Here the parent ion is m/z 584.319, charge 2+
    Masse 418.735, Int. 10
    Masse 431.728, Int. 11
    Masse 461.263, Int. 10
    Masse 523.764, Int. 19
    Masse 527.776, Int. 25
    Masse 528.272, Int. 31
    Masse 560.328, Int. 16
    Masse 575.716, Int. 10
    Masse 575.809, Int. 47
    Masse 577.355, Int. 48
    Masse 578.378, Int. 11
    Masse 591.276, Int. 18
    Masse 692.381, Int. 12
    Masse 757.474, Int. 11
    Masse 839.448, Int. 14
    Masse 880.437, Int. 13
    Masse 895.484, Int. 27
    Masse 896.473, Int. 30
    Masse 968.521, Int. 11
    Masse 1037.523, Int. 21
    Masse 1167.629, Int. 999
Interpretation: LSAGFDVFRR, 0.99
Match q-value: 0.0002
Protein match: Outer membrane protein assembly factor BamA (bamA, Q57CY5)
Residues: 499-508
Identified fragments:
y4: 577.355
y5 +D: 692.381
y6 +F: 839.448
y7 +G: 896.473
y9^2 +SA: 527.776
b6: 591.276
y3-17: 461.263
y4-17: 560.328
y9-17: 1037.523
prec: 1167.629
y9^2 M+1: 528.272

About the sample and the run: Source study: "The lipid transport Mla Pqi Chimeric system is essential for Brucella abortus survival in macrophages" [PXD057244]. Organism(s): Brucella abortus. Conditions of this sample: material: cell lysate; extract: Strep-tag affinity pull-down of MpcA (MagStrep XT beads). The sample was digested using trypsin. Tandem mass spectra were obtained on timsTOF Pro.